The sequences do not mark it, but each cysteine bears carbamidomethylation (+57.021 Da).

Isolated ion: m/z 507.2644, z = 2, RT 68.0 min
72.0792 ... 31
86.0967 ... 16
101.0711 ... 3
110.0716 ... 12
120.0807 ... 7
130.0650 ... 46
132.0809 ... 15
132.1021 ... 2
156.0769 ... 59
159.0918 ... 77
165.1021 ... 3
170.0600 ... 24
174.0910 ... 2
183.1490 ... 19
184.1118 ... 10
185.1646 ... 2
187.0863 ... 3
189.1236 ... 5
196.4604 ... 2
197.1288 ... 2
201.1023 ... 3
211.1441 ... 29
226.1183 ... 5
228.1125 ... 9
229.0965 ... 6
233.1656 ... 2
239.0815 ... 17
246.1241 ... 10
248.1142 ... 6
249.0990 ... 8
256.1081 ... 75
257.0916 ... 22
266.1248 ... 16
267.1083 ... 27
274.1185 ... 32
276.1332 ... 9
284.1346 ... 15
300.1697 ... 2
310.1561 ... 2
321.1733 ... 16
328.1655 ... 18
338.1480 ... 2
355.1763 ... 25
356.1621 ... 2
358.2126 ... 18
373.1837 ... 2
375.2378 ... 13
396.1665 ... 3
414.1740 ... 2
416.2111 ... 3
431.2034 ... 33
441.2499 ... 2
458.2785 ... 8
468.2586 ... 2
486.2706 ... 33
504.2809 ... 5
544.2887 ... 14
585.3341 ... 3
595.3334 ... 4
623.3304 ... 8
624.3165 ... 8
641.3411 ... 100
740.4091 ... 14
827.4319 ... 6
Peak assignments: 72.0792 imm V, 86.0967 imm L/I, 101.0711 imm Q, 110.0716 imm H, 120.0807 imm F, 156.0769 y1, 159.0918 imm W, 183.1490 int PL-28, 197.1288 int VP, 211.1441 int PL, 246.1241 a2, 256.1081 b2-18, 266.1248 y2-18, 267.1083 y2-17, 274.1185 b2, 276.1332 int FQ, 284.1346 y2, 321.1733 y5^2+, 355.1763 b3-18, 358.2126 int PLF, 373.1837 b3, 414.1740 y3-17, 431.2034 y3, 486.2706 int PLFQ, 544.2887 y4, 624.3165 y5-17, 641.3411 y5, 740.4091 y6, 827.4319 y7
First choice: WSVPLFQH (confident, 99%)
Molecular formula: C50H68N12O11
Theoretical neutral mass: 1012.5131 Da
Mass error: +1.2 ppm
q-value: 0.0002
Organism: Sordaria macrospora
Observed mass: 1012.514 Da
Order not fixed by the main ion series: none

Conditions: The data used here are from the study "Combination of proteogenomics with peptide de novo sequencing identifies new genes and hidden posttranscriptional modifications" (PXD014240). Sample origin: Sordaria macrospora. Experimental condition: strain: R19027 (wild type); genotype: wild type; genome: PRJNA391581; material: mycelium; time: 7 days; medium: BMM liquid medium; method: trypsin digestion, pH 8. Proteins were subjected to digestion with trypsin.